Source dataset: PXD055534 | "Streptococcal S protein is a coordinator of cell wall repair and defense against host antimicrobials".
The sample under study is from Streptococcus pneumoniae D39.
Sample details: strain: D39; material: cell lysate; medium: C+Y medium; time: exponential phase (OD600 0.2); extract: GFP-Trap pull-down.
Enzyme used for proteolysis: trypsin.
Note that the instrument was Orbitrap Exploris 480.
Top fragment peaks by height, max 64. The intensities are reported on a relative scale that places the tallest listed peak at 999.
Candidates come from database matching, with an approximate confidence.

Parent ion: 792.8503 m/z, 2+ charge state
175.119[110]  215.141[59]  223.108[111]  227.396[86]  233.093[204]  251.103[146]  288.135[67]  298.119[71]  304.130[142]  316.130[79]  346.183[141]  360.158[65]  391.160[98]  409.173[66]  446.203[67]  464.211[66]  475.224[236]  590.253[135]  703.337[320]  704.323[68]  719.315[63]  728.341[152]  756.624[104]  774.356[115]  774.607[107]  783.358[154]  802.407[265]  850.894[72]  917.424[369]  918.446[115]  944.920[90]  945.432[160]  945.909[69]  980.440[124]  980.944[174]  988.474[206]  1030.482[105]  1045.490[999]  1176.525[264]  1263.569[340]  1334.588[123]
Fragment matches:
* 175.119 = y_1
* 223.108 = a_2
* 233.093 = b_2-H2O
* 251.103 = b_2
* 304.130 = b_3-H2O
* 346.183 = y_3
* 391.160 = b_4-H2O
* 409.173 = b_4
* 475.224 = y_4
* 590.253 = y_5
* 703.337 = y_6
* 802.407 = y_7
* 917.424 = y_8
* 988.474 = y_9
* 1045.490 = y_10
* 1176.525 = y_11
* 1263.569 = y_12
* 1334.588 = y_13
Leading candidate: YSASMGADVLDENGR
How sure: 0.99
Modified residues: none | Theoretical neutral mass: 1583.6886 Da | Species: Streptococcus pneumoniae